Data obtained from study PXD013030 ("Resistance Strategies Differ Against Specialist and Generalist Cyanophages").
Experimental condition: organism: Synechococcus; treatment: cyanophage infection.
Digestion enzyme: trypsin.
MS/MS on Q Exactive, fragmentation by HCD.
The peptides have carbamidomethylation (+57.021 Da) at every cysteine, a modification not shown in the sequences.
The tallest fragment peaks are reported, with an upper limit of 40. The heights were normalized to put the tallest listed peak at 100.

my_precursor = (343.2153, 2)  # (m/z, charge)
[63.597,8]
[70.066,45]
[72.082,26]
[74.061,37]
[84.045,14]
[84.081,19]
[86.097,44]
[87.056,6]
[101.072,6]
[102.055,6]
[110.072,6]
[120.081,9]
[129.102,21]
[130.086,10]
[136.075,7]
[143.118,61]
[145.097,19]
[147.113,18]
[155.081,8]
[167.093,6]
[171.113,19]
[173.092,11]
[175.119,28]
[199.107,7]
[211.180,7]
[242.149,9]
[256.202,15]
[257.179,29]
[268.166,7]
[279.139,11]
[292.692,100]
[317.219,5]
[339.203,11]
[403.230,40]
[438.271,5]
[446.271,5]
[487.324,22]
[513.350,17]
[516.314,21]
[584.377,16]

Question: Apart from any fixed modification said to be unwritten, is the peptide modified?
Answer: Negative.

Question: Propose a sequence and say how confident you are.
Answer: TPGLAVK - confident, 98%

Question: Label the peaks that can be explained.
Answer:
* 70.066 = immonium P
* 72.082 = immonium V
* 74.061 = a1
* 84.081 = immonium K-NH3
* 86.097 = immonium L/I
* 129.102 = y1-H2O
* 130.086 = y1-NH3
* 147.113 = y1
* 155.081 = internal-PG
* 171.113 = a2
* 199.107 = b2
* 242.149 = internal-GLA
* 268.166 = internal-PGL
* 292.692 = y6++
* 317.219 = y3
* 339.203 = internal-PGLA
* 438.271 = internal-PGLAV
* 487.324 = y5
* 584.377 = y6

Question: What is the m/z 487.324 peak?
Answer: The signal at m/z 487.324 is annotated y5: the last 5 residues (GLAVK), charge 1+.

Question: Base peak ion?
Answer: The peak at m/z 292.692 is the ion y6++, which here means the last 6 residues (PGLAVK), charge 2+.